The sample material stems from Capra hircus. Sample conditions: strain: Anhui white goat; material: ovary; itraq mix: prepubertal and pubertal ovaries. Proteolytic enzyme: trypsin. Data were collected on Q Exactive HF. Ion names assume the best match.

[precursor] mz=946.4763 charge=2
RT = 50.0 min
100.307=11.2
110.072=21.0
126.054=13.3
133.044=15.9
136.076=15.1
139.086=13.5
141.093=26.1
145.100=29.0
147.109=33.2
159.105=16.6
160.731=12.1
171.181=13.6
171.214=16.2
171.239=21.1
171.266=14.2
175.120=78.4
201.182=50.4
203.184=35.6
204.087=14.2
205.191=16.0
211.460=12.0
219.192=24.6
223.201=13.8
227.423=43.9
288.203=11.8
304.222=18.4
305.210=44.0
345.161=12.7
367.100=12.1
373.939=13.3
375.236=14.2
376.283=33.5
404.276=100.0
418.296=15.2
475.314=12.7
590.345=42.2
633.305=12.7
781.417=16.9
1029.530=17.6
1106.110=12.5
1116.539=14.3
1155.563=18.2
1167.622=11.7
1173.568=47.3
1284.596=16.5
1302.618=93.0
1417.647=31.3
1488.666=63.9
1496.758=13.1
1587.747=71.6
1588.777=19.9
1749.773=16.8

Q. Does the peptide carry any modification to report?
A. Yes; an iTRAQ 8-plex tag on the N-terminus and carbamidomethylation on C9.

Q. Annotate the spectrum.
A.
| m/z | ion |
|---|---|
| 175.120 | y1 +R |
| 288.203 | y2 +I |
| 375.236 | y3 +S |
| 781.417 | y6 +C(cam)FV |
| 1029.530 | y8 +FT |
| 1116.539 | y9 +S |
| 1173.568 | y10 +G |
| 1302.618 | y11 +E |
| 1417.647 | y12 +D |
| 1488.666 | y13 +A |
| 404.276 | b1 +(itraq8)-V |
| 475.314 | b2 +A |
| 590.345 | b3 +D |
| 1155.563 | y10-H2O |
| 1284.596 | y11-H2O |
| 376.283 | a1 |
| 133.044 | immonium C(cam) |

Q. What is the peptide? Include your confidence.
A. (itraq8)-VADEGSFTC(cam)FVSIR
Match confidence: 99%

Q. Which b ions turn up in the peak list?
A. b1, b2 and b3.